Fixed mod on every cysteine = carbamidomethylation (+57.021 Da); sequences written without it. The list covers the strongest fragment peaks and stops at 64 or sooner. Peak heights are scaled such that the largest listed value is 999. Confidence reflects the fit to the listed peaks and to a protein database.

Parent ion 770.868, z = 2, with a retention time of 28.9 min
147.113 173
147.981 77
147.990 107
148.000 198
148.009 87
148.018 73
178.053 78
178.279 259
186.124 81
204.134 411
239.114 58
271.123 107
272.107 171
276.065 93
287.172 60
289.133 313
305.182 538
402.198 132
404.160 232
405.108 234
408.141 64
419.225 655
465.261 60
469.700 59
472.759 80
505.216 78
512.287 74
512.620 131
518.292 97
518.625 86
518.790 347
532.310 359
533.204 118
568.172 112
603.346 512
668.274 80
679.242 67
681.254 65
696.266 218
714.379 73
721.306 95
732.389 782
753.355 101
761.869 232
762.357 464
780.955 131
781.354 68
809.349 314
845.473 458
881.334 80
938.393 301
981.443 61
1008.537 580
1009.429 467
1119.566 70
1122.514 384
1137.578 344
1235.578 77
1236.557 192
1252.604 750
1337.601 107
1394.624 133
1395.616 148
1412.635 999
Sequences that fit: {"KCDEYIEALNTGK": "99%"}
Mods: only the fixed ones
Theoretical neutral mass: 1539.7239 Da
Share of listed intensity explained: 83%
Cleavages seen: 12 of 12
Neutral mass: 1539.721 Da
Labelled peaks:
| m/z | ion |
|---|---|
| 147.11 | y1 |
| 186.12 | y2-H2O |
| 204.13 | y2 |
| 271.12 | b2-H2O |
| 272.11 | b2-NH3 |
| 276.07 | int(CD) |
| 287.17 | y3-H2O |
| 289.13 | b2 |
| 305.18 | y3 |
| 402.20 | y4-NH3 |
| 404.16 | b3 |
| 405.11 | int(CDE) |
| 408.14 | int(DEY) |
| 419.23 | y4 |
| 469.70 | b7++ |
| 505.22 | b8++ |
| 532.31 | y5 |
| 533.20 | b4 |
| 568.17 | int(CDEY) |
| 603.35 | y6 |
| 668.27 | a5 |
| 679.24 | b5-NH3 |
| 696.27 | b5 |
| 714.38 | y7-H2O |
| 732.39 | y7 |
| 761.87 | p-H2O++ |
| 762.36 | p-NH3++ |
| 781.35 | a6 |
| 809.35 | b6 |
| 845.47 | y8 |
| 938.39 | b7 |
| 1008.54 | y9 |
| 1009.43 | b8 |
| 1119.57 | y10-H2O |
| 1122.51 | b9 |
| 1137.58 | y10 |
| 1235.58 | y11-NH3 |
| 1236.56 | b10 |
| 1252.60 | y11 |
| 1337.60 | b11 |
| 1394.62 | b12 |
| 1395.62 | y12-NH3 |
| 1412.64 | y12 |

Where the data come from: The study covers Homo sapiens and Mus musculus. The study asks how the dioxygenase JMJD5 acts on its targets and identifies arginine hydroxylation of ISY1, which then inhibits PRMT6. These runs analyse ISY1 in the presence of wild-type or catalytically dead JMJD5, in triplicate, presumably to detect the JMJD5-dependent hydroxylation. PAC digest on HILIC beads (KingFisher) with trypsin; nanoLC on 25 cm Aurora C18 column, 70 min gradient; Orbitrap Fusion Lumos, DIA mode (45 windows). Conditions of this sample: genotype: JMJD5 catalytically dead mutant. Proteolysis was carried out with trypsin. The instrument in this experiment was Orbitrap Fusion Lumos; ions were fragmented by HCD.